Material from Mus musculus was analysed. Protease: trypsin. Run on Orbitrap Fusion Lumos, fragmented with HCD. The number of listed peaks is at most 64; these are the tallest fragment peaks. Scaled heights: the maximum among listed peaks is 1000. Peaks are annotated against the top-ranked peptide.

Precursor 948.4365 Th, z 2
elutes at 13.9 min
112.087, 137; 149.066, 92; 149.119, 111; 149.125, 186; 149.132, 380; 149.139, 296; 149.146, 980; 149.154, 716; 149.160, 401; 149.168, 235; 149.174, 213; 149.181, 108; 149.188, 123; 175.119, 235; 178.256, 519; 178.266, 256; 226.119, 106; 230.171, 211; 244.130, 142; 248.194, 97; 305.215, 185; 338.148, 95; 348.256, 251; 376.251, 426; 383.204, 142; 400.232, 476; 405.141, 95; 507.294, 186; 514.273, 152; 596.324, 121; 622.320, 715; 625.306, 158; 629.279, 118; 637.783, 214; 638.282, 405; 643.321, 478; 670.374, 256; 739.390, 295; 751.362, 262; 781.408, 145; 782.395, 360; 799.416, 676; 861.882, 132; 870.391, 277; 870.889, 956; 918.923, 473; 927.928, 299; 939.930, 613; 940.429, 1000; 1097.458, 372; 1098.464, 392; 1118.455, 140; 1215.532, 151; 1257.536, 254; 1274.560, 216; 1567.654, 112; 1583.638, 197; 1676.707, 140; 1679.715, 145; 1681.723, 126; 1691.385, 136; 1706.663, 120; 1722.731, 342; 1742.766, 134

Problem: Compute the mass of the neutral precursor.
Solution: Neutral mass: 1894.858 Da; formula: (m/z − 1.00728) × 2.

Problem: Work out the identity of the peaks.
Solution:
Imm-R-NH3: 112.087
y1: 175.119
tag ion: 305.215
a1: 348.256
b1: 376.251
y3-NH3: 383.204
y3: 400.232
b2: 507.294
y5-NH3: 596.324
b3: 622.320
y11^2+: 637.783
y6: 670.374
b4: 751.362
y7-H2O: 781.408
y7-NH3: 782.395
y7: 799.416
p-NH3^2+: 939.930
p-NH3^2+ iso1: 940.429
b7: 1097.458
b7 iso1: 1098.464
y11-NH3: 1257.536
y11: 1274.560

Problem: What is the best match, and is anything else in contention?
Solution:
1. [TMTpro]-AMDEC[Carbamidomethyl]ADEGGRPQR [very strong]